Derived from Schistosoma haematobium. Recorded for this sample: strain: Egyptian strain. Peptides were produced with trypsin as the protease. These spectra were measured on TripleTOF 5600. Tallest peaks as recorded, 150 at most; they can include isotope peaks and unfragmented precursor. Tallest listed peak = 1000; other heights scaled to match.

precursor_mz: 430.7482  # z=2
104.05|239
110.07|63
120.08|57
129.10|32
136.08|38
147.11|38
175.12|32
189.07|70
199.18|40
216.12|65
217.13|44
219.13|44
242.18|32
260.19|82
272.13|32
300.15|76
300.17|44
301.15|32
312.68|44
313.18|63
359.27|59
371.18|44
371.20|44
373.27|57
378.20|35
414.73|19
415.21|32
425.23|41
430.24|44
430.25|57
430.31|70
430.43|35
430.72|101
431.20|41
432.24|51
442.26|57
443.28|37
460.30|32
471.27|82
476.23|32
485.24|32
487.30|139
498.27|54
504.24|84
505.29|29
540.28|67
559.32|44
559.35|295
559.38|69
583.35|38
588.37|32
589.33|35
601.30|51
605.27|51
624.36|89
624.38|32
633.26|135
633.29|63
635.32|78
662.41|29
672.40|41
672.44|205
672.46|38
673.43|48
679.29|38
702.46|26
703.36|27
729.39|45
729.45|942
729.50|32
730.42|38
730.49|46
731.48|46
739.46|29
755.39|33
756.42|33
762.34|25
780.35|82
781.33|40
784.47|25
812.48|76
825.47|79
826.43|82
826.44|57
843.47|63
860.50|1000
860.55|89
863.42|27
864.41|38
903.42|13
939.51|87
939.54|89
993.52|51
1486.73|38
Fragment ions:
y_1	147.11
y_3	359.27
y_5	559.35
y_6	672.44
y_7	729.45
b_2	189.07
b_6	601.30
y_1-H2O	129.10
precursor	860.50
immonium M	104.05
Putative IDs: {"MGIEAVIK": "98%"}
Modifications: none; Chemical formula: C38H69N9O11S; Error: -2.2 ppm; Intensity explained: 41%; Backbone bonds with an ion: 6 of 7; Order taken from the database: E4-A5